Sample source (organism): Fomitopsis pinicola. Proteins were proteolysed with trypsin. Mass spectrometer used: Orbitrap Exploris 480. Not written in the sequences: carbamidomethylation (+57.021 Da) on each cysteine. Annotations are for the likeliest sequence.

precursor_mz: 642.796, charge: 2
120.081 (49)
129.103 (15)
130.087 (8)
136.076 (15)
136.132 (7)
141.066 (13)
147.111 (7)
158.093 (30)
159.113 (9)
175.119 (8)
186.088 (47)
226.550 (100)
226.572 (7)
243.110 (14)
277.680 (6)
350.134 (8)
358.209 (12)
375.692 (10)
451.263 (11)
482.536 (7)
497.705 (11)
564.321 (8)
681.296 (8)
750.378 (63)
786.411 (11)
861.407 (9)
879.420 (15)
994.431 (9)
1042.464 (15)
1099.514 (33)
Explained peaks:
- 136.08: imm Y
- 158.09: a2
- 175.12: y1
- 186.09: b2
- 243.11: b3
- 350.13: GYE internal
- 375.69: y6²⁺
- 451.26: y3
- 750.38: y6
- 861.41: y7-H2O
- 879.42: y7
- 1099.51: y9
Peptide: NAGYEPSDYIR
P(correct): 99%
Calculated monoisotopic mass: 1283.5782 Da
Explained intensity: 46%
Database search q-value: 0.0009
Protein match: Phospholipase (FOMPIDRAFT_1053909, S8DX76)
Residues: 484-494
Precursor neutral mass: 1283.577 Da
Order not fixed by the main ion series: N1-A2, P6-D8, Y9-I10